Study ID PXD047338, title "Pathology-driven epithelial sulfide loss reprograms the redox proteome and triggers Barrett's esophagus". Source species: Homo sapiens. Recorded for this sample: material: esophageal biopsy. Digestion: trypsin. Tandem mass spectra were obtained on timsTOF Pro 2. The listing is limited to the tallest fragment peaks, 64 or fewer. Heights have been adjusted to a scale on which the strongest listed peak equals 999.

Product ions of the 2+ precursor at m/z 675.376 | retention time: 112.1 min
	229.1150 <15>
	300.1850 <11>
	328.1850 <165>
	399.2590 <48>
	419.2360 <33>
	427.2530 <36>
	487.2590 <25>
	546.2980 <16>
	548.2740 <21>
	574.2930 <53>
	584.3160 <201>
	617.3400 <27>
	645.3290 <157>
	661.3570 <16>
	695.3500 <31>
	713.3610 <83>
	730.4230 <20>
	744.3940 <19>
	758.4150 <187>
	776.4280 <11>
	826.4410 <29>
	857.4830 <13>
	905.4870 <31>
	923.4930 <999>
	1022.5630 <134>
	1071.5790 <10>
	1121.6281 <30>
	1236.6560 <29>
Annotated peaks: b2 229.1150, b3 328.1850, a4 399.2590, internal-PHAL 419.2360, b4 427.2530, y4 487.2590, internal-PIEPH 574.2930, y5 584.3160, internal-PIEPHA 645.3290, y6-H2O 695.3500, y6 713.3610, y7 826.4410, y8-H2O 905.4870, y8 923.4930, y9 1022.5630, b10 1071.5790, y10 1121.6281, y11 1236.6560
Putative peptide: IDVVPIEPHALF [99%]
Mods: none
Calculated monoisotopic mass: 1348.7391 Da
Explained intensity: 86%
Bond coverage: 9 of 11
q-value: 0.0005
From protein: Interleukin-1 receptor antagonist protein (IL1RN, P18510)
Protein's organism: Homo sapiens
Neutral mass: 1348.737 Da
Peptide ends: one end was not made by the enzyme
Order not shown by the fragments: H9-A10, L11-F12